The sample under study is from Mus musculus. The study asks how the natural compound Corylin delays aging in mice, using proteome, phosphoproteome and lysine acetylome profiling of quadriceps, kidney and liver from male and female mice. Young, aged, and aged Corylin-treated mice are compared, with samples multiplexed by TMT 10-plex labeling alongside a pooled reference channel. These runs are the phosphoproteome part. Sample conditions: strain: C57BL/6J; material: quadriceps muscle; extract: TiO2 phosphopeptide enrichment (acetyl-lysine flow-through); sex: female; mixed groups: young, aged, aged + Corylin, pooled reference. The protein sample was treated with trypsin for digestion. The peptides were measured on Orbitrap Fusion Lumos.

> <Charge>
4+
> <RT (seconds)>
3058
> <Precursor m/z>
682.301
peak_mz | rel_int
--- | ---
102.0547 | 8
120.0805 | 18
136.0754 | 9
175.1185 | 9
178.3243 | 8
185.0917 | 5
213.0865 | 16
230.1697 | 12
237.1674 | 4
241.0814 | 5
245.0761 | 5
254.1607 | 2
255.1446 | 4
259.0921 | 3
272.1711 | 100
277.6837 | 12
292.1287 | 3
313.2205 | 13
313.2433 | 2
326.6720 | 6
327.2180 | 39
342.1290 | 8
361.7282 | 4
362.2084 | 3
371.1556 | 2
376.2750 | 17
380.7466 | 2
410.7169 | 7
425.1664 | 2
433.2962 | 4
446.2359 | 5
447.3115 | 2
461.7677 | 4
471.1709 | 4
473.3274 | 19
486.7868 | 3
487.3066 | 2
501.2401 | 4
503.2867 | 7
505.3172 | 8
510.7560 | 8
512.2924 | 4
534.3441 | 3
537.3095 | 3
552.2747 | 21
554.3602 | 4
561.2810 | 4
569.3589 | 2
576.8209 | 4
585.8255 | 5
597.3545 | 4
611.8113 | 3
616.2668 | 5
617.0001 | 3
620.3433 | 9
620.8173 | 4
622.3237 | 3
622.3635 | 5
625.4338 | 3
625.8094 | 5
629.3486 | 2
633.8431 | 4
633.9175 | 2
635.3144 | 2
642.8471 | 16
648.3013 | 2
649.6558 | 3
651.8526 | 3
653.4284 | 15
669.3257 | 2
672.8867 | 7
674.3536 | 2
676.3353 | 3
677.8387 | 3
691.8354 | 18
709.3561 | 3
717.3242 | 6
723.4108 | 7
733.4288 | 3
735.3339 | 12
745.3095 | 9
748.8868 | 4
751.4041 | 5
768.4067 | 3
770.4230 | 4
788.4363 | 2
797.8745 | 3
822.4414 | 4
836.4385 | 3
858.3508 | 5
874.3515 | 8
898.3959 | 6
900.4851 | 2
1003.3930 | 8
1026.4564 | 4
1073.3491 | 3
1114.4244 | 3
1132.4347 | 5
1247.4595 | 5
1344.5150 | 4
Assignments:
175.12	y(1)
272.17	y(2)
501.24	y(4)
616.27	y(5)
745.31	y(6)
874.35	y(7)
1003.39	y(8)
1132.43	y(9)
1247.46	y(10)
1344.52	y(11)
410.72	b(5)++
446.24	b(6)++
510.76	b(7)++
561.28	b(8)++
691.84	b(10)++
797.87	b(12)++
254.16	y(2)-H2O
255.14	y(2)-NH3
1114.42	y(9)-H2O
554.36	b(3)-H2O
277.68	b(3)-H2O++
653.43	b(4)-H2O
327.22	b(4)-H2O++
552.27	b(8)-H2O++
625.81	b(9)-H2O++
185.09	internal-PD-CO
213.09	internal-PD
241.08	internal-EE-H2O
245.08	internal-DE
259.09	internal-EE
342.13	internal-PDE
471.17	internal-PDEE
102.05	imm(E)
120.08	imm(F)
230.17	intact tag
Peptide call: [TMT6plex]-RVSVC[Methylthio]AETFNPDEEEEDNDPR
Estimated probability: 99%
Other possibilities: none found
Modified residues: a TMT 6/10/11-plex tag on the N-terminus and methylthio (MMTS) blocking on C5
Elemental formula: C108[13C]4H173N30[15N]O44S2
Share of listed intensity explained: 56%
Taxon: Mus musculus
Residues whose order the peaks leave open: R1-C5, F9-N10, N18-D19